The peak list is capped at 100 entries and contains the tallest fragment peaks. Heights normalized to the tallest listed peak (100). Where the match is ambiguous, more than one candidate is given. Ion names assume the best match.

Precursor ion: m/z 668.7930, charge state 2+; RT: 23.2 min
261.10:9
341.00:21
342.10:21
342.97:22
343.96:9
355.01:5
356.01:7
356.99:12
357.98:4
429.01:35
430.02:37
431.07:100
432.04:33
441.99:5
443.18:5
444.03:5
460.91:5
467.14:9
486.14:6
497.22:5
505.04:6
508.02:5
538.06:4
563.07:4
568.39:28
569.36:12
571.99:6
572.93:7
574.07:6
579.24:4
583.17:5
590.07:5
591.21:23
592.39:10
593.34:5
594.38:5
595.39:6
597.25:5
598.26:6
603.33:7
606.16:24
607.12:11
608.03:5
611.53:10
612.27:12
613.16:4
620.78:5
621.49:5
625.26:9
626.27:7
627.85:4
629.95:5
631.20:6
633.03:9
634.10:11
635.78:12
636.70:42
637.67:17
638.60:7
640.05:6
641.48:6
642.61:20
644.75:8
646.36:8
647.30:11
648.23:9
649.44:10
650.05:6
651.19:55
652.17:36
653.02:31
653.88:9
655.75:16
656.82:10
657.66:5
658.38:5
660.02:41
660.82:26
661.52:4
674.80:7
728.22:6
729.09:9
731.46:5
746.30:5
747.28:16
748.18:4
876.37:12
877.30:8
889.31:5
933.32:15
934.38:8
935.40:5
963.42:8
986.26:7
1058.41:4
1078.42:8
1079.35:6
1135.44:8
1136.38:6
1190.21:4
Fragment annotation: 261.10 (y2 +NK), 431.07 (y4 +GI), 591.21 (y5 +C(+57.02)), 747.28 (y7 +GV), 876.37 (y8 +E), 1078.42 (y10 +N(+0.98)S), 1135.44 (y11 +G), 568.39 (y11^2+), 590.07 (b6), 647.30 (b7 +G), 746.30 (b8 +V), 356.99 (b4-NH3), 443.18 (b5-H2O), 444.03 (b5-NH3), 728.22 (b8-H2O), 889.31 (b9-NH3), 1058.41 (b11-H2O), 660.02 (prec-H2O^2+), 357.98 (b4-NH3 iso1), 432.04 (y4 iso1), 592.39 (y5 iso1), 748.18 (y7 iso1), 877.30 (y8 iso1), 1079.35 (y10 iso1), 1136.38 (y11 iso1)
Proposed sequence: NSGN(+0.98)SEGVC(+57.02)GINK [0.95]
Modified residues: deamidation on N4 and carbamidomethylation on C9
Theoretical neutral mass: 1335.5725 Da
Error: -0.8 ppm
Intensity explained: 31%
Backbone bonds with an ion: 8 of 12
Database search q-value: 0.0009
Stretches of unproven order: N1-S2, N4-S5, G10-I11, N12-K13

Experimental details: Proteolysis was carried out with trypsin. Fragmentation = CID. Fragment masses are of low resolution, good to about 0.5 m/z.